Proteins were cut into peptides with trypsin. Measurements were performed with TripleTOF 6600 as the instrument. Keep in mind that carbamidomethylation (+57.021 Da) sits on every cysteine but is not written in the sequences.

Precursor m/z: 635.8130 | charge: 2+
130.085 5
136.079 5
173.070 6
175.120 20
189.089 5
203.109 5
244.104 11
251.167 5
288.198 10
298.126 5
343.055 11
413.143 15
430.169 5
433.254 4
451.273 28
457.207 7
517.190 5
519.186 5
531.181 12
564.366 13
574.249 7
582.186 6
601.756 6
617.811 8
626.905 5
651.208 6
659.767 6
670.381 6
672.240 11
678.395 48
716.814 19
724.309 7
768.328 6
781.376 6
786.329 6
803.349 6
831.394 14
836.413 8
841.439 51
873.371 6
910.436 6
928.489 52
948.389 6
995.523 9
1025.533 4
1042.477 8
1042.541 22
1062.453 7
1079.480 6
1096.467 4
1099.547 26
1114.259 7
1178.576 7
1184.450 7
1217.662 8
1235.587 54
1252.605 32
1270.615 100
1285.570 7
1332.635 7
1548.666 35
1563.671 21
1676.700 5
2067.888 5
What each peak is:
m/z 175.12: y1
m/z 288.20: y2
m/z 413.14: b5-NH3
m/z 430.17: b5
m/z 433.25: y3-H2O
m/z 451.27: y3
m/z 678.40: y5
m/z 928.49: y7
m/z 1042.54: y8
m/z 1079.48: b10-NH3
m/z 1099.55: y9
m/z 1270.62: prec
Peptide: GNGNSYNLYLR (very high, 99%)
Elemental formula: C55H83N17O18 | Calculated monoisotopic mass: 1269.6102 Da | Precursor error: +1.0 ppm | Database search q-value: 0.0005 | Precursor neutral mass: 1269.611 Da | Stretches of unproven order: G1-N2, N7-L8